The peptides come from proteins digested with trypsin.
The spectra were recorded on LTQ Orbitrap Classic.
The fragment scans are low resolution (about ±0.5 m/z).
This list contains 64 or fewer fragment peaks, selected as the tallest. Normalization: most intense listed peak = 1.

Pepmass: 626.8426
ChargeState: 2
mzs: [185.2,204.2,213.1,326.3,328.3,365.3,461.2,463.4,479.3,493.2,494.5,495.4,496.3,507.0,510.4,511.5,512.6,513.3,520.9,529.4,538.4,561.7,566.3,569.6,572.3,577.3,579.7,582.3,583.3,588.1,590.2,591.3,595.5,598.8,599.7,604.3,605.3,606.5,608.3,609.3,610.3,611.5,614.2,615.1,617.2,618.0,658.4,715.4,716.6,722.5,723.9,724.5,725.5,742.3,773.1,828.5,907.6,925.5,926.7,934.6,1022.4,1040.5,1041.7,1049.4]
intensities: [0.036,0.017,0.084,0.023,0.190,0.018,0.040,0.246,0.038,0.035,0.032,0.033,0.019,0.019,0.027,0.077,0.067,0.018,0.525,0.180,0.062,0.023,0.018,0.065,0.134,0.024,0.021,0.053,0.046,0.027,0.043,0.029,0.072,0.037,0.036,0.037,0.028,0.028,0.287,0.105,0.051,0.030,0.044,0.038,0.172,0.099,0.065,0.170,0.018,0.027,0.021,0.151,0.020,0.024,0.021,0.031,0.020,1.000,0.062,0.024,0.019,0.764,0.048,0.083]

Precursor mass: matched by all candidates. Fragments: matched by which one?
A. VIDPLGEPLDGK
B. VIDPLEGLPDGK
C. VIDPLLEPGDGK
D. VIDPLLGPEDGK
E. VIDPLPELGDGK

Best fit: A
Matched fragment ions of the b and y series: 17 for A, 15 for B, 13 for C, 13 for D and 14 for E.

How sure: 99%
Fragment annotation: {"204.2": "y(2)", "529.4": "y(5)", "658.4": "y(6)", "715.4": "y(7)", "828.5": "y(8)", "925.5": "y(9)", "463.4": "y(9)(2+)", "1040.5": "y(10)", "520.9": "y(10)(2+)", "213.1": "b(2)", "328.3": "b(3)", "538.4": "b(5)", "595.5": "b(6)", "724.5": "b(7)", "934.6": "b(9)", "907.6": "y(9)-18", "185.2": "a(2)", "510.4": "a(5)", "618.0": "precursor-18(2+)", "716.6": "y(7) M+1", "725.5": "b(7) M+1", "926.7": "y(9) M+1", "1041.7": "y(10) M+1"}